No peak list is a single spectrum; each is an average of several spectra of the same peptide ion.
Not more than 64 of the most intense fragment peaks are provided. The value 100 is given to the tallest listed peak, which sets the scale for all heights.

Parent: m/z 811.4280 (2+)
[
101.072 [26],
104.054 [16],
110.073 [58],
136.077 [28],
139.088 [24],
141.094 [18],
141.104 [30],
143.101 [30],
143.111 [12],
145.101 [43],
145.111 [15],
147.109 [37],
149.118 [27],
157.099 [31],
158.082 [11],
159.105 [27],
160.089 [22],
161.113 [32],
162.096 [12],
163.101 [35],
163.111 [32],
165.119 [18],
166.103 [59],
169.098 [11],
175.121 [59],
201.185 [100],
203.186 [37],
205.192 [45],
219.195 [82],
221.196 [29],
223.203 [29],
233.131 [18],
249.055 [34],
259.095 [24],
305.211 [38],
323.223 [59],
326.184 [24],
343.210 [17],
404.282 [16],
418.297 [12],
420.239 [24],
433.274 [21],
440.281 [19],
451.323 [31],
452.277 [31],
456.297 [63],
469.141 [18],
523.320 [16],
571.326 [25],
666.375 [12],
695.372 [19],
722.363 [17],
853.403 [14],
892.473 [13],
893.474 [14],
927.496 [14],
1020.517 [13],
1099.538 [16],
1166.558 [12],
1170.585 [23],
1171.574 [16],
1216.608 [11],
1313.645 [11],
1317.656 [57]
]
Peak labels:
ion	m/z
y1 +R	175.121
y3 +PA	343.210
y4 +L	456.297
y5 +D	571.326
y8 +LQD	927.496
y10 +GD	1099.538
y11 +A	1170.585
b1 +[iTRAQ8plex]-F	452.277
b2 +A	523.320
b4 +GD	695.372
b8	1166.558
y3-NH3	326.184
imm Q	101.072
intact tag	305.211
y11 isotope	1171.574
Match: [iTRAQ8plex]-FAGDLQDDLPAR
Confidence: 99%
Also possible: none in contention
PTMs: an iTRAQ 8-plex tag on the N-terminus | Formula: C64[13C]7H112N19[15N]O23 | Share of listed intensity explained: 22% | Cleavages seen: 7 of 11 | Taxon: Escherichia coli | Order not shown by the fragments: G3-D4, L5-D7, P10-A11

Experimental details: In terms of species, the sample is from Escherichia coli. Fragmentation | HCD.